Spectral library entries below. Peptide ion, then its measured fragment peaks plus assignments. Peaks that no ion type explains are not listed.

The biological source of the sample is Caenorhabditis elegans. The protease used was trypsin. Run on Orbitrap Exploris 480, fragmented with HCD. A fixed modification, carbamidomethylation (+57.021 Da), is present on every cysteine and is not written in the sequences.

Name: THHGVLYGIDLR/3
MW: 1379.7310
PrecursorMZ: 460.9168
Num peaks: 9
136.075 999 immonium Y
175.119 317 y1
288.201 667 y2
403.228 230 y3
433.189 167 b4
532.259 418 b5
573.333 826 y5
645.338 213 b6
736.398 421 y6
ID confidence: very high, 99%